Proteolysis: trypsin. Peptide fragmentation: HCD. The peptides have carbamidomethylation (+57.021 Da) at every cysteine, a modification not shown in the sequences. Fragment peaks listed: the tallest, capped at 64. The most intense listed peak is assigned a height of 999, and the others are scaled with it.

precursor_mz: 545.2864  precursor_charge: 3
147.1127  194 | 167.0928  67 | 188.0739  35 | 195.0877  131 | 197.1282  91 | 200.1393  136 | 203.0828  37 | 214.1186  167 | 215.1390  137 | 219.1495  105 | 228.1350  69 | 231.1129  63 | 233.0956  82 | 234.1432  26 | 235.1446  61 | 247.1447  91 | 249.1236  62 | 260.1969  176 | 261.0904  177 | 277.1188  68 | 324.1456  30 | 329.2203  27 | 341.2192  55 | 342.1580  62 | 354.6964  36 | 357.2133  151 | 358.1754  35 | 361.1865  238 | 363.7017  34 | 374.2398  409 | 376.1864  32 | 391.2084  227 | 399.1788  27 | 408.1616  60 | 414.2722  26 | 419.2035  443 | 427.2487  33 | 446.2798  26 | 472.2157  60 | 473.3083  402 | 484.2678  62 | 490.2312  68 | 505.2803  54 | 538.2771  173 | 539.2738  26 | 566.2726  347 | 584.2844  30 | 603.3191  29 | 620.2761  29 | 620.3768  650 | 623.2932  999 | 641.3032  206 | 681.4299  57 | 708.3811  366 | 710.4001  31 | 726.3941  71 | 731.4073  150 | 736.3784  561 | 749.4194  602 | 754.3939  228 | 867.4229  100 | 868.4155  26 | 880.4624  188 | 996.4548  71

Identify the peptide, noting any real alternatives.
ELGHFGIMEFVNIK (confident)

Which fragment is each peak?
- 147.1127: y1
- 167.0928: internal GH-CO
- 195.0877: internal GH
- 200.1393: internal NI-CO
- 214.1186: internal VN
- 215.1390: a2
- 219.1495: internal FV-CO
- 228.1350: internal NI
- 233.0956: internal ME-CO
- 247.1447: internal FV
- 249.1236: internal EF-CO
- 260.1969: y2
- 261.0904: internal ME
- 277.1188: internal EF
- 342.1580: internal GHF
- 357.2133: y3-NH3
- 358.1754: internal EFV-H2O
- 361.1865: internal FVN
- 374.2398: y3
- 376.1864: internal EFV
- 399.1788: internal GHFG
- 408.1616: internal MEF
- 419.2035: b4-H2O
- 473.3083: y4
- 490.2312: internal EFVN
- 566.2726: b5-H2O
- 584.2844: b5
- 620.3768: y5
- 623.2932: b6-H2O
- 641.3032: b6
- 726.3941: a7
- 731.4073: y6-H2O
- 736.3784: b7-H2O
- 749.4194: y6
- 754.3939: b7
- 867.4229: b8-H2O
- 880.4624: y7
- 996.4548: b9-H2O